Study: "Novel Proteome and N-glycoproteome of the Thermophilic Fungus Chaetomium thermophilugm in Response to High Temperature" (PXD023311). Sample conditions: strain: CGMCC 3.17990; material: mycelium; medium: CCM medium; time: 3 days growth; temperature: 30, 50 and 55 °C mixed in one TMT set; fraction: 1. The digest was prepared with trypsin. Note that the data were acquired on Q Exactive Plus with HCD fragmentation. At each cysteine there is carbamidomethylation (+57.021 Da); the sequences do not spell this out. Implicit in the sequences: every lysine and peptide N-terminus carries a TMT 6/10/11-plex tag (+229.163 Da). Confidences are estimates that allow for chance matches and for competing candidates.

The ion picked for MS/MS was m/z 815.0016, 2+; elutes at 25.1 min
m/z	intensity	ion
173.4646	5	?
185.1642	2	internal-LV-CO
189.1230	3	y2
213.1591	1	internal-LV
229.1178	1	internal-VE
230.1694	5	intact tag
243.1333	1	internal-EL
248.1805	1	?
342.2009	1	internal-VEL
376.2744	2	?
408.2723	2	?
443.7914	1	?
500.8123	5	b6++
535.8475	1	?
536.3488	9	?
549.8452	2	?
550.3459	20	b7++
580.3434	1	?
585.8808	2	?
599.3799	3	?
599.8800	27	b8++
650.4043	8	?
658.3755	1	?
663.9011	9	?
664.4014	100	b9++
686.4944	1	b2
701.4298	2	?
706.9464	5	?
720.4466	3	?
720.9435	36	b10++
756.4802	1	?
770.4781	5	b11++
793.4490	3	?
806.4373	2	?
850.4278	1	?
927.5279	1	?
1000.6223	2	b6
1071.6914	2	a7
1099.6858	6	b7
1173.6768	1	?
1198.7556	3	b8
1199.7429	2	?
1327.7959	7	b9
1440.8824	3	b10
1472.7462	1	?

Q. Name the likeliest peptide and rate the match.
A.
1. VKEAGGVVELVA [99%]

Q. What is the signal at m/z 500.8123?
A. The ion b6++ accounts for m/z 500.8123: the first 6 residues (VKEAGG), charge 2+.

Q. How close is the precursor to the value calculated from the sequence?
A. Using the theoretical m/z of 815.0030, one obtains an error of -1.7 ppm.

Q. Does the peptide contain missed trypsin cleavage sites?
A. Number missed: 1, directly after K2.

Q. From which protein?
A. Large ribosomal subunit protein uL15 (CTHT_0067510, G0SGT6, Chaetomium thermophilum), residues 153 to 164.